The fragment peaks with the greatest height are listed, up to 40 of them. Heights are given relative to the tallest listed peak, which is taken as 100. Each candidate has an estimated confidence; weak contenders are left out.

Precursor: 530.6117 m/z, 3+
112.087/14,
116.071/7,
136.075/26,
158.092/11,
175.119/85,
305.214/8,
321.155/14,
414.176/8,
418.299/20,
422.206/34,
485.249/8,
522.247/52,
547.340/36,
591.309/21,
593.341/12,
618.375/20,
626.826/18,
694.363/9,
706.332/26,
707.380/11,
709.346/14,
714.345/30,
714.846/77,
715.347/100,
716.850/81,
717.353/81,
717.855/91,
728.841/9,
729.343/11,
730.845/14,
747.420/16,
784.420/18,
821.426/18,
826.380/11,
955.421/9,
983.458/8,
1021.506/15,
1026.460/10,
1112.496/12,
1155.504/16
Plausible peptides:
  (tmtpro)-LEAENNLAAYR with a sodium ion in place of a proton (+21.982 Da) (unlocalised) - high
Taxon: Homo sapiens
Assignments:
mz,ion
175.119,y1+
593.341,y5+
707.380,y6+
821.426,y7+
522.247,y9++
418.299,b1+
547.340,b2+
618.375,b3+
158.092,y1-NH3+
321.155,y2-NH3+
955.421,y8-NH3+
1026.460,y9-NH3+
1155.504,y10-NH3+
112.087,imm. R-NH3
136.075,imm. Y
305.214,tag ion

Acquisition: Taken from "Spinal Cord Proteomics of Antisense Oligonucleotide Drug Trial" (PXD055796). The analysed material came from Homo sapiens. Cleavage enzyme: trypsin. MS/MS on Orbitrap Astral, fragmentation by HCD.